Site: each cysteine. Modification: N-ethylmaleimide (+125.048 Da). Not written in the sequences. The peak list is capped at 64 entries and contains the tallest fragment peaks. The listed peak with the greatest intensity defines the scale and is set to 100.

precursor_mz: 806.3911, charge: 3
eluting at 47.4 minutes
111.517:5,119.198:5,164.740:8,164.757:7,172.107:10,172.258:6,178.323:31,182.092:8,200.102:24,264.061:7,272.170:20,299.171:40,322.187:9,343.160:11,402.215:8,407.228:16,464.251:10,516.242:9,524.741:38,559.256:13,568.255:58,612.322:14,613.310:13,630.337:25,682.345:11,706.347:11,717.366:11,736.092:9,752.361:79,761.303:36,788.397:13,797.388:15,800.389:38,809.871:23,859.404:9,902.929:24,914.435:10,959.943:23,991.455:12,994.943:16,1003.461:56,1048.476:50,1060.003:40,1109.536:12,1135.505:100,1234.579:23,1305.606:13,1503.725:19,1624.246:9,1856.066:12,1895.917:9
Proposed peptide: QAVLSNSVDPTAVSGPHNSHM[Oxidation]PR
Chance of being right: 99%
Modifications: oxidation on M21
Elemental formula: C100H161N33O35S
Calculated monoisotopic mass: 2416.1554 Da
Explained intensity: 70%
Bond coverage: 14 of 22
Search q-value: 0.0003
Measured neutral mass: 2416.151 Da
Assigned peaks:
ion	m/z
y2 +PR	272.17
y8	991.46
y9 +G	1048.48
y9^2	524.74
y10 +S	1135.51
y10^2	568.26
y11 +V	1234.58
y12 +A	1305.61
y14 +PT	1503.73
y14^2	752.36
y15^2 +D	809.87
y16^2 +V	859.40
y17^2 +S	902.93
y18^2 +N	959.94
y19^2 +S	1003.46
y20^2 +L	1060.00
y21^2 +V	1109.54
b2 +QA	200.10
b3 +V	299.17
y10-18^2	559.26
y19-17^2	994.94
b2-18	182.09
b7-18	682.35
a2	172.11
precursor-18^3	800.39

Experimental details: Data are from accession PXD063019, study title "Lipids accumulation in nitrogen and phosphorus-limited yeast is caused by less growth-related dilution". The study's record names Yarrowia lipolytica and Rhodotorula toruloides. Recorded for this sample: strain: IFO0880; material: cells; method: label-free data-dependent acquisition, Orbitrap Fusion Lumos. Proteins were digested with trypsin. The spectra were recorded with HCD fragmentation.